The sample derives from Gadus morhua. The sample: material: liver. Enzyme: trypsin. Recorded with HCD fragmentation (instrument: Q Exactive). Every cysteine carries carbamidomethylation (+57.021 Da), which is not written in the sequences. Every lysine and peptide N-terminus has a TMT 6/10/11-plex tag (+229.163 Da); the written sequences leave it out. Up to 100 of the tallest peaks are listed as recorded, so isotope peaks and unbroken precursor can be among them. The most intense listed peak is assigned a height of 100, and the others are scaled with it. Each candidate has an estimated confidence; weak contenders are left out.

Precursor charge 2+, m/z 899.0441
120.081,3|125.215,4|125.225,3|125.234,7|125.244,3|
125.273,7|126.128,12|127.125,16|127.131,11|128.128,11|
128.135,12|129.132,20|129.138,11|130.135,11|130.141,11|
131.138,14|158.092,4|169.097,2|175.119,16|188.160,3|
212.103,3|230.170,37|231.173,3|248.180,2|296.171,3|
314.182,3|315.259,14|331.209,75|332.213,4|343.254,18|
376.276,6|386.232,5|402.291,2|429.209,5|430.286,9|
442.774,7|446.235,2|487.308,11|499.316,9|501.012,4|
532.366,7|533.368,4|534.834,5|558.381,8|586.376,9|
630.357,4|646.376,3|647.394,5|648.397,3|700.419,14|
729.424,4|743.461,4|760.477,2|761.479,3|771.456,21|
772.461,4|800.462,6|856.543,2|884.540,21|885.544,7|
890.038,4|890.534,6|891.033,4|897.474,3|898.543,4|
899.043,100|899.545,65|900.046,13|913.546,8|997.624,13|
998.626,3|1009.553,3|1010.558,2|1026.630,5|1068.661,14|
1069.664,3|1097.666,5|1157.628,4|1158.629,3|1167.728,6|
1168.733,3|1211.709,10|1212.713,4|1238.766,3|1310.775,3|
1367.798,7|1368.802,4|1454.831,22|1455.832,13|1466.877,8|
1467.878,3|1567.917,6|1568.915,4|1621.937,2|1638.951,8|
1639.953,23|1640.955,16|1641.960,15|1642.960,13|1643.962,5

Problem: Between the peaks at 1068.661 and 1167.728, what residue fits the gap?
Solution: The difference is 99.067, which corresponds to valine (V), residue mass 99.068.

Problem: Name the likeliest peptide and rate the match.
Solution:
1. LSGVNALLAVALDGVR: 99%

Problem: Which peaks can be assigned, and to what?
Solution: 126.13 is tag reporter; 127.13 is tag reporter; 127.13 is tag reporter; 128.13 is tag reporter; 128.14 is tag reporter; 129.13 is tag reporter; 129.14 is tag reporter; 130.14 is tag reporter; 130.14 is tag reporter; 131.14 is tag reporter; 158.09 is y(1)-NH3; 175.12 is y(1); 230.17 is tag ion; 231.17 is tag ion isotope; 314.18 is y(3)-NH3; 315.26 is a(1); 331.21 is y(3); 332.21 is y(3) isotope; 343.25 is b(1); 402.29 is a(2); 429.21 is y(4)-NH3; 430.29 is b(2); 446.24 is y(4); 487.31 is b(3); 558.38 is a(4); 586.38 is b(4); 630.36 is y(6); 700.42 is b(5); 729.42 is y(7); 743.46 is a(6); 771.46 is b(6); 772.46 is b(6) isotope; 800.46 is y(8); 856.54 is a(7); 884.54 is b(7); 885.54 is b(7) isotope; 890.04 is precursor-H2O++; 890.53 is precursor-NH3++; 891.03 is precursor-NH3++ isotope; 899.04 is precursor++; 899.55 is precursor++ isotope; 900.05 is precursor++ 2nd isotope; 913.55 is y(9); 997.62 is b(8); 998.63 is b(8) isotope; 1026.63 is y(10); 1068.66 is b(9); 1069.66 is b(9) isotope; 1097.67 is y(11); 1167.73 is b(10); 1168.73 is b(10) isotope; 1211.71 is y(12); 1212.71 is y(12) isotope; 1238.77 is b(11); 1310.78 is y(13); 1367.80 is y(14); 1368.80 is y(14) isotope; 1454.83 is y(15); 1455.83 is y(15) isotope; 1466.88 is b(13); 1467.88 is b(13) isotope

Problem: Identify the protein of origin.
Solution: VWFA domain-containing protein (A0A8C5F6H0), residues 1721 to 1736; it is shared, with other genes numbering 2.

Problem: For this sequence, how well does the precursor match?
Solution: The theoretical value, m/z 899.0434, yields a relative error of +0.8 ppm.

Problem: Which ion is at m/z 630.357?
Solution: The identity of the m/z 630.357 peak is y(6): the last 6 residues (ALDGVR), charge 1+.

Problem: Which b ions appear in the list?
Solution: b1, b2, b3, b4, b5, b6, b7, b8, b9, b10, b11 and b13.